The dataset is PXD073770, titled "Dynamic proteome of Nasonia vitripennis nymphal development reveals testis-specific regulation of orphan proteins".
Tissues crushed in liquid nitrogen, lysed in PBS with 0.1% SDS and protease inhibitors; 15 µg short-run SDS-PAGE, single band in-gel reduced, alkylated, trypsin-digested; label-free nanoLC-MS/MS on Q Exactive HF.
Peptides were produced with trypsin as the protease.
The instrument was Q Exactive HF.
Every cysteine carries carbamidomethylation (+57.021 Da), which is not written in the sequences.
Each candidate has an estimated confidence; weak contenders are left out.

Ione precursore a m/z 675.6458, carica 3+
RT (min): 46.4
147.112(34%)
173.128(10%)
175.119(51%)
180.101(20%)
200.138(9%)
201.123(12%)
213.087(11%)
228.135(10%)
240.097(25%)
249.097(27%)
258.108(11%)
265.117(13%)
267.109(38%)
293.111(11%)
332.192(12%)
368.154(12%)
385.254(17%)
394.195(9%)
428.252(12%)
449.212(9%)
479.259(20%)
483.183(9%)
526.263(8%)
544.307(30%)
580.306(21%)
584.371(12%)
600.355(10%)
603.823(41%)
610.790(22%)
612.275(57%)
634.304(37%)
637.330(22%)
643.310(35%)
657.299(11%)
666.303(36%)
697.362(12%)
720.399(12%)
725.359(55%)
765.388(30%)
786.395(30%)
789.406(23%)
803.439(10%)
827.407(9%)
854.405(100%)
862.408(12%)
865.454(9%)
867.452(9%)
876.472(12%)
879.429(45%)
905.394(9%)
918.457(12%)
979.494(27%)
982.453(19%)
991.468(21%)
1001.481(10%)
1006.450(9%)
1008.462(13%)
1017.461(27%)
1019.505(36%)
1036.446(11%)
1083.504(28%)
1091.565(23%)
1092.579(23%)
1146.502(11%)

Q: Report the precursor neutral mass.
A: 2023.916 Da. Working: subtract the proton mass 1.00728 from the m/z, then multiply by 3.

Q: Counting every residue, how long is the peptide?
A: 16 residues.

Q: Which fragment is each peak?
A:
mz,ion
147.112,y1
332.192,y3
449.212,b3
479.259,y4
580.306,y5
612.275,b4
697.362,a5
725.359,b5
765.388,y7
854.405,b6
862.408,y8-NH3
879.429,y8
1008.462,y9
1017.461,b7
1146.502,b8

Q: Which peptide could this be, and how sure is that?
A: {"RYEYIEYENGQTFGQK": "90%"}

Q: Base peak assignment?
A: m/z 854.405 is labelled b6, which refers to the first 6 residues (RYEYIE), charge 1+.